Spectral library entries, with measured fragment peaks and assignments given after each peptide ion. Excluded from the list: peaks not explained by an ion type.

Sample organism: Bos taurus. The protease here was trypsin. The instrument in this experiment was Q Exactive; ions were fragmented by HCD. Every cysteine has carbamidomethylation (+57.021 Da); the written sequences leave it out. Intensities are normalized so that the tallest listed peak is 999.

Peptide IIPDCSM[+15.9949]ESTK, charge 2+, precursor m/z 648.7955
pic 147.113 / 87 = y1+
pic 199.181 / 303 = a2+
pic 227.178 / 98 = b2+
pic 335.194 / 62 = y3+
pic 503.710 / 231 = y9-CH4SO++
pic 535.711 / 999 = y9++
pic 640.272 / 159 = prec-NH3++
pic 858.338 / 127 = y7+
pic 973.367 / 113 = y8+
pic 1006.425 / 147 = y9-CH4SO+
pic 1070.411 / 274 = y9+
How sure: 0.99

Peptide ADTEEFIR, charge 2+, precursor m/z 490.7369
pic 159.076 / 311 = a2+
pic 175.121 / 658 = y1+
pic 187.071 / 347 = b2+
pic 288.203 / 426 = y2+
pic 435.272 / 346 = y3+
pic 446.214 / 214 = y7-H2O++
pic 564.308 / 999 = y4+
pic 693.350 / 717 = y5+
pic 794.406 / 731 = y6+
pic 909.434 / 204 = y7+
How sure: 0.99

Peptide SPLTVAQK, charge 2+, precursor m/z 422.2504
pic 147.113 / 714 = y1+
pic 157.097 / 790 = a2+
pic 185.092 / 464 = b2+
pic 258.146 / 237 = y2-NH3+
pic 346.210 / 243 = y3+
pic 369.730 / 248 = y7-H2O++
pic 378.734 / 666 = y7++
pic 445.276 / 325 = y4+
pic 546.324 / 979 = y5+
pic 642.382 / 248 = y6-NH3+
pic 659.406 / 999 = y6+
How sure: 0.99

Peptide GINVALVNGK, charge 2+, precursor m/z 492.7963
pic 143.118 / 787 = a2+
pic 147.113 / 270 = y1+
pic 171.113 / 312 = b2+
pic 186.124 / 401 = y2-H2O+
pic 285.156 / 627 = b3+
pic 318.178 / 355 = y3+
pic 417.245 / 342 = y4+
pic 530.329 / 343 = y5+
pic 601.367 / 999 = y6+
pic 700.435 / 277 = y7+
pic 814.478 / 379 = y8+
How sure: 0.99